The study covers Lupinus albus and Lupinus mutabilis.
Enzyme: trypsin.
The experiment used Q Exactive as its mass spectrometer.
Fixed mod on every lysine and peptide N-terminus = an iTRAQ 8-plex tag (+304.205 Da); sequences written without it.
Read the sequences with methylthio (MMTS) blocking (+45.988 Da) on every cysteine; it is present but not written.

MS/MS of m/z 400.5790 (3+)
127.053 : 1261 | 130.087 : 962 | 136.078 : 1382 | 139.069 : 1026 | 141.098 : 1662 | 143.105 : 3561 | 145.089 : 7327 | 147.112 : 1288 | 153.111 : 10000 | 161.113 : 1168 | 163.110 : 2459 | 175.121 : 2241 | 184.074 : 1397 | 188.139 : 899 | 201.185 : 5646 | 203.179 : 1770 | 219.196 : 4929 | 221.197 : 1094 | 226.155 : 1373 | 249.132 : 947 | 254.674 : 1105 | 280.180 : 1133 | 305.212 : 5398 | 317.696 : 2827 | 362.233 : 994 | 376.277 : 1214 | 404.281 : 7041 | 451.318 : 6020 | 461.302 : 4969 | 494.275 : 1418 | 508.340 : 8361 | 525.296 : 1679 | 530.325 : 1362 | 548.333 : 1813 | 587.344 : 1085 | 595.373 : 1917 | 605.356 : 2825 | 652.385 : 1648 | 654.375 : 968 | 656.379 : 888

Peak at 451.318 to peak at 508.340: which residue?
Gap of 57.022 observed, consistent with residue mass 57.021 for glycine (G).

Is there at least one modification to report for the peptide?
Modifications to report: none.

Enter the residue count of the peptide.
Peptide length = 7 residues.

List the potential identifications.
- VGSGSGK - near certain

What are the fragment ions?
y2++ (254.674) | cleaved tag (305.212) | y4-H2O++ (317.696) | b1 (404.281) | y1 (451.318) | b2 (461.302) | y2 (508.340) | b3-H2O (530.325) | b3 (548.333) | b4-H2O (587.344) | y3 (595.373) | b4 (605.356)